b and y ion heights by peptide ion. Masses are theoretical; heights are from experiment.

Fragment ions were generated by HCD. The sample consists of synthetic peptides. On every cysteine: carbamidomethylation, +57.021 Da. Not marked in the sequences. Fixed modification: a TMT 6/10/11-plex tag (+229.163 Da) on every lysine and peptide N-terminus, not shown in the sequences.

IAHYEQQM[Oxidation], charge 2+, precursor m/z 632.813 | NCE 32
166.0532,31 (y1)
294.1118,22 (y2)
343.2543,15 (b1)
357.7104,19 (b4^2+)
414.2914,36 (b2)
422.1704,8 (y3)
422.2318,65 (b5^2+)
486.2610,100 (b6^2+)
550.2903,53 (b7^2+)
551.3503,86 (b3)
714.2763,3 (y5)
714.4136,38 (b4)
843.4562,54 (b5)
851.3352,2 (y6)
971.5148,33 (b6)
1099.5734,5 (b7)

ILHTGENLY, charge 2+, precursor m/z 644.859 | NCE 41
182.0812,5 (y1)
295.1652,2 (y2)
343.2543,50 (b1)
347.7261,27 (b4^2+)
376.2368,27 (b5^2+)
440.7581,29 (b6^2+)
456.3383,100 (b2)
497.7796,13 (b7^2+)
593.3973,28 (b3)
694.4449,4 (b4)
751.4664,3 (b5)
880.5090,3 (b6)
994.5519,2 (b7)

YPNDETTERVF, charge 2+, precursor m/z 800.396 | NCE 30
166.0863,2 (y1)
265.1547,4 (y2)
393.2336,100 (b1)
421.2558,17 (y3)
490.2863,1 (b2)
550.2984,2 (y4)
604.2831,6 (y10^2+)
651.3461,3 (y5)
668.3226,48 (b9^2+)
717.8568,19 (b10^2+)
719.3562,41 (b4)
752.3937,14 (y6)
848.3987,12 (b5)
881.4363,35 (y7)
949.4465,7 (b6)
996.4633,4 (y8)
1050.4941,4 (b7)
1110.5062,4 (y9)
1179.5367,8 (b8)
1207.5590,73 (y10)

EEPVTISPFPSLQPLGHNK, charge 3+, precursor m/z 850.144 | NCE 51
314.1924,2 (y3^2+)
359.2128,68 (b1)
376.2757,15 (y1)
488.2554,100 (b2)
490.3187,16 (y2)
585.3082,45 (b3)
627.3776,3 (y3)
684.3766,33 (b4)
785.4243,16 (b5)
898.5083,2 (b6)
985.5403,1 (b7)

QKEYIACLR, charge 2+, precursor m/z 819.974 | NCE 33
175.1190,100 (y1)
288.2030,16 (y2)
358.2288,28 (b1)
448.2337,18 (y3)
504.2999,24 (b4^2+)
519.2708,16 (y4)
560.8420,43 (b5^2+)
596.3605,44 (b6^2+)
641.3630,21 (y8^2+)
676.3759,69 (b7^2+)
715.4867,18 (b2)
732.9179,60 (b8^2+)
795.4182,70 (y6)
844.5293,34 (b3)
924.4608,19 (y7)
1007.5926,16 (b4)
1120.6766,24 (b5)
1191.7137,16 (b6)
1351.7444,14 (b7)
1464.8285,23 (b8)

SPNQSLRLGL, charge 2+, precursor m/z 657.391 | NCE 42
132.1019,8 (y1)
189.1234,13 (y2)
302.2074,4 (y3)
317.2022,100 (b1)
414.2550,2 (b2)
458.3085,12 (y4)
506.7905,25 (b7^2+)
528.2979,33 (b3)
563.3325,2 (b8^2+)
571.3926,8 (y5)
591.8433,5 (b9^2+)
656.3565,27 (b4)
743.3885,35 (b5)
786.4832,8 (y7)
856.4726,16 (b6)
900.5261,11 (y8)
997.5789,52 (y9)

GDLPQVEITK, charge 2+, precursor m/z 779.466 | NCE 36
287.1917,5 (b1)
376.2757,22 (y1)
402.2186,100 (b2)
477.3234,29 (y2)
515.3027,52 (b3)
522.3185,3 (y7^2+)
590.4075,21 (y3)
612.3555,4 (b4)
719.4501,22 (y4)
740.4140,19 (b5)
818.5185,14 (y5)
839.4824,13 (b6)
946.5771,5 (y6)
968.5250,23 (b7)
1043.6299,53 (y7)
1081.6091,10 (b8)
1156.7139,17 (y8)
1182.6567,5 (b9)
1271.7408,2 (y9)